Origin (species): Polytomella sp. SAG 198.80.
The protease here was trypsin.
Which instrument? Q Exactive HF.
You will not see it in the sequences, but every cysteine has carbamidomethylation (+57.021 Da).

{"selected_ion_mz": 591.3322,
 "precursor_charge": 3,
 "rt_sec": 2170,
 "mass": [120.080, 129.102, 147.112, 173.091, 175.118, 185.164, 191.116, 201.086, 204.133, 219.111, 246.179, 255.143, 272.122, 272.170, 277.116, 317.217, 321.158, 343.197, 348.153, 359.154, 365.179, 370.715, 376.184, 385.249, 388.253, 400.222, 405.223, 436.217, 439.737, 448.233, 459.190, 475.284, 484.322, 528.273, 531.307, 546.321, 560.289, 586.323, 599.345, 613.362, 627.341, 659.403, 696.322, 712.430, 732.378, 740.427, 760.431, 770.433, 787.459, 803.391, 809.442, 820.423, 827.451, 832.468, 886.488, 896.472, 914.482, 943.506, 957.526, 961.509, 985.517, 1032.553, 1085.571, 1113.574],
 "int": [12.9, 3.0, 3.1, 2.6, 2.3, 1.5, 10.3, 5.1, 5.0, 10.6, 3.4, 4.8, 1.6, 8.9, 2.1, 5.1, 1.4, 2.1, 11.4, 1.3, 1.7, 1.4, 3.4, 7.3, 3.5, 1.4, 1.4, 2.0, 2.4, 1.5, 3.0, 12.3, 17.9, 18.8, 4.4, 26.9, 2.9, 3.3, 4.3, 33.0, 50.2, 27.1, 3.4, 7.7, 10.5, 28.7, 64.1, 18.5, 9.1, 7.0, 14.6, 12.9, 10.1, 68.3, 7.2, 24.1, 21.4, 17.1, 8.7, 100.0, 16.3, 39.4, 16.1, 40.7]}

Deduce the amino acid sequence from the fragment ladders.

From precursor m/z 591.3322 and charge 3+, the neutral mass comes to 1770.975 Da.

y series read C-terminus first; origin at water plus a proton (19.018):
y1 147.112: +128.094 = K
y2 204.133: +57.021 = G
y3 317.217: +113.084 = L/I
y4 388.253: +71.036 = A
y5 475.284: +87.031 = S
y6 546.321: +71.037 = A
y7 659.403: +113.082 = L/I
y8 787.459: +128.056 = Q
y ion 1032.553: +245.094 = a mass that would fit M + N
Intact peptide (MH+) less the final y ion: 739.43 = a gap of unknown composition

b series, reading in from the N-terminus, initial value a proton (1.007):
b ion 528.273: +527.266 = a gap of unknown composition
b ion 627.341: +99.068 = V
b ion 740.427: +113.086 = L/I
b ion 827.451: +87.024 = S
b ion 914.482: +87.031 = S
b ion 985.517: +71.035 = A
b ion 1113.574: +128.057 = Q

Result: <527.266>VLSSAQLASALGK, incomplete where a mass is shown. I and L are not distinguished.

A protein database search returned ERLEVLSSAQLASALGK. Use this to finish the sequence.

ERLE accounts for the 527.266 gap (calc. 527.270).
Its calculated mass is 1770.984 Da, and the precursor gives 1770.975.

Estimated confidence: firm
Assigned peaks:
- y1+, 147.112
- y2+, 204.133
- y3+, 317.217
- y4+, 388.253
- y5+, 475.284
- y6+, 546.321
- y7+, 659.403
- y8+, 787.459
- y11+, 1032.553
- b4+, 528.273
- b5+, 627.341
- b6+, 740.427
- b6++, 370.715
- b7+, 827.451
- b8+, 914.482
- b9+, 985.517
- b10+, 1113.574
- y1-H2O+, 129.102
- y8-NH3+, 770.433
- b3-H2O++, 191.116
- b7-H2O+, 809.442
- b7-H2O++, 405.223
- b8-H2O+, 896.472
- a5+, 599.345
- a6+, 712.430
- a9+, 957.526
- precursor++, 886.488
- LASA internal, 343.197